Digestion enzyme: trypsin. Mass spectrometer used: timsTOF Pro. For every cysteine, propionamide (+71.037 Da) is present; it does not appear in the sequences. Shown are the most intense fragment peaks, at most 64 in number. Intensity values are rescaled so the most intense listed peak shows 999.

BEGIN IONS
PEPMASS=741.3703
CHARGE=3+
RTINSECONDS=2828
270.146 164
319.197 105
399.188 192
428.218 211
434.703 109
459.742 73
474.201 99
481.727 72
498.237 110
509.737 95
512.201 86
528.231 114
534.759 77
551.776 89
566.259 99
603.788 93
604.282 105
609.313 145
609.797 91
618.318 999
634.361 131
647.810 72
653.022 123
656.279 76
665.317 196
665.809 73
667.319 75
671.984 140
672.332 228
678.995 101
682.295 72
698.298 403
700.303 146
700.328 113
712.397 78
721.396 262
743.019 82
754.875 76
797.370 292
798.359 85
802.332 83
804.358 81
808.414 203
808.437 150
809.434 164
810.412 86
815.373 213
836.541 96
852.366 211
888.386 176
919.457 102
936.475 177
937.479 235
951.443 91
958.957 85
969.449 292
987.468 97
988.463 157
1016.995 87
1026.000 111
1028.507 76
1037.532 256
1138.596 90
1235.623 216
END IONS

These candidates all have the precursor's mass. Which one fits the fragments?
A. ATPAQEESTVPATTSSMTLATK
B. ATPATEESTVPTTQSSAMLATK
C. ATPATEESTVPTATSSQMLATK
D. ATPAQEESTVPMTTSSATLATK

B. The matched b and y ions number 2 for A, 13 for B, 9 for C and 2 for D.

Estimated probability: 99%
Labelled peaks:
b3 270.146
y3 319.197
int PATE 399.188
y9-H2O²⁺ 459.742
int PATEE 528.231
y12-H2O²⁺ 609.313
y12-NH3²⁺ 609.797
y12²⁺ 618.318
y6 634.361
b7-H2O 682.295
b7 700.303
y7 721.396
y8 808.414
b9 888.386
y9-NH3 919.457
y9 936.475
b10-H2O 969.449
b10 987.468
y20-NH3²⁺ 1016.995
y10 1037.532
y11 1138.596
y12 1235.623